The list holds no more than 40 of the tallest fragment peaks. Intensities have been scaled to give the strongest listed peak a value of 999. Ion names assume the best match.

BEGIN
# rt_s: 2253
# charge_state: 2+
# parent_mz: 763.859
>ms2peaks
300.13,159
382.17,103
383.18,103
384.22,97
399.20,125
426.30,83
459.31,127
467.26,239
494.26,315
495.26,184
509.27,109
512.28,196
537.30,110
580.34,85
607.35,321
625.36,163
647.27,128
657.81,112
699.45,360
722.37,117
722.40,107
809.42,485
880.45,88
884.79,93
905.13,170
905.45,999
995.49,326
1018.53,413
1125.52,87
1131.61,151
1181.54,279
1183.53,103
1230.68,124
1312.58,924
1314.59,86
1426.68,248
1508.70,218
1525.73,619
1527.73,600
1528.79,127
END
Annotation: y6 722.37, y7 +S 809.42, y8 +A 880.45, y9 +D 995.49, y11 +GE 1181.54, y12 +M 1312.58, b6 647.27
Best hit: TLMGEDASESLFAR (highly likely, 90%)
Modified residues: none | Matched intensity: 25% | Backbone bonds with an ion: 6 of 13 | Protein's organism: Caulobacter vibrioides | Order not fixed by the main ion series: T1-L2, G4-E5, E9-R14

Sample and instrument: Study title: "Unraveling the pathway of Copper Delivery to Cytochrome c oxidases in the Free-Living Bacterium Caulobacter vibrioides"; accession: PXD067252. Sample: Caulobacter vibrioides NA1000. Washed cell pellets lysed by pressure disruption with 0.01% SDS; FASP with DTT/iodoacetamide and overnight trypsin digestion; nanoElute C18 25 cm nano-LC coupled to timsTOF Pro, DDA-PASEF, Mascot search. Sample details: strain: NA1000; material: whole cells. For digestion, trypsin was used. The mass spectrometer was timsTOF Pro.